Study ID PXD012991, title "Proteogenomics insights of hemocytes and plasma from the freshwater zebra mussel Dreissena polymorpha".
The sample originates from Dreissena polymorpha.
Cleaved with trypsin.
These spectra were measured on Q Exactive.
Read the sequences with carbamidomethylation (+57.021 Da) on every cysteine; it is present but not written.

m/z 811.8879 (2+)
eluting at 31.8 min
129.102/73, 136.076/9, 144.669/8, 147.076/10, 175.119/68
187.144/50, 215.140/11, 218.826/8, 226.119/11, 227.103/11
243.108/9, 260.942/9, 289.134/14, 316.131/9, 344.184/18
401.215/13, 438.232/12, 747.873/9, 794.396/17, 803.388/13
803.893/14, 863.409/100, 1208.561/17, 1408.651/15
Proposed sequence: TIEAGCKPYMAPER
Probability correct: 0.90
Other possibilities: n/a
Modified residues: only the fixed ones | Formula: C69H111N19O22S2 | Calculated monoisotopic mass: 1621.7592 Da | Precursor mass error: +1.2 ppm | Matched intensity: 67% | Protein: mitogen-activated protein kinase kinase (DPMN_024512, A0A9D4LP16) | Residues: 213-226 | Taxon: Dreissena polymorpha | Measured neutral mass: 1621.761 Da
Fragment annotation:
863.409: y7
175.119: y1
187.144: a2
344.184: b3
1208.561: y10
1408.651: y12
803.893: prec-NH3^2 13C
289.134: int(CK)
401.215: y3
803.388: prec-NH3^2
227.103: int(PE)
215.140: b2
136.076: Y immonium